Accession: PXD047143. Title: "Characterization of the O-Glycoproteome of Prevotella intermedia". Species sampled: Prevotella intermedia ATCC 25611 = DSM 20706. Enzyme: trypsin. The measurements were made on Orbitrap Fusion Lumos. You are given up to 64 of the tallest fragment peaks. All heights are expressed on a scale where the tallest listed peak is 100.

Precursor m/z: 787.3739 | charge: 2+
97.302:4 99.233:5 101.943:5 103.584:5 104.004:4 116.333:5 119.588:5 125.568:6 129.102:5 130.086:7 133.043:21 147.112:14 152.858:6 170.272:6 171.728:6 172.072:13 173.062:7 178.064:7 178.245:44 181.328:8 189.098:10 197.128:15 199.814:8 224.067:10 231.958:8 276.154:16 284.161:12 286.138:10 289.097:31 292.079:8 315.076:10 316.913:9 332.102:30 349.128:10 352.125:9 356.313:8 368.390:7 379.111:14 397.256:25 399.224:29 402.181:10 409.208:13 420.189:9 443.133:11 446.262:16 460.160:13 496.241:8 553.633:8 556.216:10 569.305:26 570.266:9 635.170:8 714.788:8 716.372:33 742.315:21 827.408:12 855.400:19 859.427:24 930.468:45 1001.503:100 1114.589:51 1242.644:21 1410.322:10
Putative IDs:
  GNC[+57.0215]QIAAE[+14.0157]FGDHIK (confidence 90%)
Mods: carbamidomethylation on C3 and methylation on E8; Molecular formula: C67H104N20O22S; Theoretical neutral mass: 1572.7355 Da; Share of listed intensity explained: 57%; Cleavages seen: 10 of 13
Ions assigned:
97.302 4 ?
99.233 5 ?
101.943 5 ?
103.584 5 ?
104.004 4 ?
116.333 5 ?
119.588 5 ?
125.568 6 ?
129.102 5 y1-H2O
130.086 7 y1-NH3
133.043 21 C(cam) immonium
147.112 14 y1
152.858 6 ?
170.272 6 ?
171.728 6 ?
172.072 13 b2
173.062 7 ?
178.064 7 ?
178.245 44 ?
181.328 8 ?
189.098 10 ?
197.128 15 ?
199.814 8 ?
224.067 10 ?
231.958 8 ?
276.154 16 ?
284.161 12 ?
286.138 10 int(AAE[+14.0157])
289.097 31 int(C[+57.0215]Q)
292.079 8 ?
315.076 10 b3-NH3
316.913 9 ?
332.102 30 b3
349.128 10 ?
352.125 9 ?
356.313 8 ?
368.390 7 ?
379.111 14 ?
397.256 25 y3
399.224 29 int(IAAE[+14.0157])
402.181 10 int(C[+57.0215]QI)
409.208 13 ?
420.189 9 ?
443.133 11 b4-NH3
446.262 16 ?
460.160 13 b4
496.241 8 ?
553.633 8 ?
556.216 10 b5-NH3
569.305 26 y5
570.266 9 ?
635.170 8 ?
714.788 8 ?
716.372 33 y6
742.315 21 ?
827.408 12 ?
855.400 19 ?
859.427 24 y7
930.468 45 y8
1001.503 100 y9
1114.589 51 y10
1242.644 21 y11
1410.322 10 ?